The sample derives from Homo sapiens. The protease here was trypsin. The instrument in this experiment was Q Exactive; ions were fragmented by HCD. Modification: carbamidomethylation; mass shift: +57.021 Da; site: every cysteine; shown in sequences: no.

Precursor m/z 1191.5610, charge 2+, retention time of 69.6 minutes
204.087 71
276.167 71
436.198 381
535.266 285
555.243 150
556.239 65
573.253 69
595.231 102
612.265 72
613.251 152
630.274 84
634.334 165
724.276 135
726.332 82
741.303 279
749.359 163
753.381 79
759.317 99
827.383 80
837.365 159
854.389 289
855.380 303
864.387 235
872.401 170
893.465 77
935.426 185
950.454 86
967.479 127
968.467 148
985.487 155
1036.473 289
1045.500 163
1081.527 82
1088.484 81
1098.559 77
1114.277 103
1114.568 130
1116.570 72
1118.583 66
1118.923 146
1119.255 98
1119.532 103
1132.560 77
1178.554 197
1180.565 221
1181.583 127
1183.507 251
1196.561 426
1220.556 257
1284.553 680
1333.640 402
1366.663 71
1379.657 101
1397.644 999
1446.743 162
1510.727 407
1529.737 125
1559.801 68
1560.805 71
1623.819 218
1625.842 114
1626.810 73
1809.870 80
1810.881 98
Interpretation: ELTNDGELILTM(+15.99)TADDVVCTR
Confidence: 0.99
Mods: oxidation on M12
Calculated monoisotopic mass: 2381.1090 Da
Cleavages seen: 15 of 20
Protein match: Cellular retinoic acid-binding protein 2 (CRABP2, P29373)
Species: Homo sapiens
Residues whose order the peaks leave open: E1-D5, T20-R21
Fragment matches: y2 at 276.167; y3 at 436.198; y4 at 535.266; y5 at 634.334; y6 at 749.359; y7 at 864.387; y8 at 935.426; y9 at 1036.473; y10 at 1183.507; y11 at 1284.553; y12 at 1397.644; y13 at 1510.727; y14 at 1623.819; y16 at 1809.870; b5 at 573.253; b6 at 630.274; b7 at 759.317; b8 at 872.401; b9 at 985.487; b10 at 1098.559; y11-64 at 1220.556; y12-64 at 1333.640; y14-64 at 1559.801; b5-18 at 555.243; b6-18 at 612.265; b6-17 at 613.251; b7-18 at 741.303; b8-18 at 854.389; b8-17 at 855.380; b9-18 at 967.479; b9-17 at 968.467; y14-64 isotope at 1560.805; y16 isotope at 1810.881